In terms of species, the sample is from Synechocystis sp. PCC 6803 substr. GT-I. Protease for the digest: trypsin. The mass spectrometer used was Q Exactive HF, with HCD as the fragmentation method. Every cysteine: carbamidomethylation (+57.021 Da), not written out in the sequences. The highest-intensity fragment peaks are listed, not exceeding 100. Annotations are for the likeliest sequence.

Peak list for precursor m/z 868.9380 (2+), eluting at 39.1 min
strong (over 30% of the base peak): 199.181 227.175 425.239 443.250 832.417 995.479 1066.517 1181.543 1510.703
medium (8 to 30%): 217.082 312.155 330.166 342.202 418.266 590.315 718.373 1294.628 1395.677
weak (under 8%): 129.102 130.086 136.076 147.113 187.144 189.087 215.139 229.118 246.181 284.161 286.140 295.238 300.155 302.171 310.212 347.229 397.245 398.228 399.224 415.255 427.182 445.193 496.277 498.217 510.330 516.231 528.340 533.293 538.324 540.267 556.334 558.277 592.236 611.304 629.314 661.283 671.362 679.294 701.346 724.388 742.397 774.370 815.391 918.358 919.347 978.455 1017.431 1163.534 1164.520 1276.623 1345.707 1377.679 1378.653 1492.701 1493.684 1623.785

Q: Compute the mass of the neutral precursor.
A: 1735.861 Da, i.e. (m/z − 1.00728) × 2.

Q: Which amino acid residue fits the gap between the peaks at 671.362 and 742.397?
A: Observed difference: 71.035. Matching residue: alanine (A). Residue mass: 71.037.

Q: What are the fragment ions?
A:
147.113: y1
246.181: y2
347.229: y3
418.266: y4
533.293: y5
590.315: y6
718.373: y7
832.417: y8
995.479: y9
1066.517: y10
1181.543: y11
1294.628: y12
1395.677: y13
1510.703: y14
1623.785: y15
227.175: b2
342.202: b3
443.250: b4
556.334: b5
671.362: b6
742.397: b7
129.102: y1-H2O
130.086: y1-NH3
701.346: y7-NH3
815.391: y8-NH3
978.455: y9-NH3
1163.534: y11-H2O
1164.520: y11-NH3
1276.623: y12-H2O
1378.653: y13-NH3
1492.701: y14-H2O
1493.684: y14-NH3
425.239: b4-H2O
538.324: b5-H2O
724.388: b7-H2O
199.181: a2
415.255: a4
528.340: a5
187.144: internal-TI-CO
189.087: internal-DT-CO
215.139: internal-TI
217.082: internal-DT
229.118: internal-ID
300.155: internal-IN[+0.9840]A
312.155: internal-IDT-H2O
330.166: internal-IDT
445.193: internal-DTIN[+0.9840]
136.076: Imm-Y

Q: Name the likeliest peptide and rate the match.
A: IIDTIN[+0.9840]AYNQGDATVK
Confidence: very strong, 99%

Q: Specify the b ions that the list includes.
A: b2, b3, b4, b5, b6 and b7.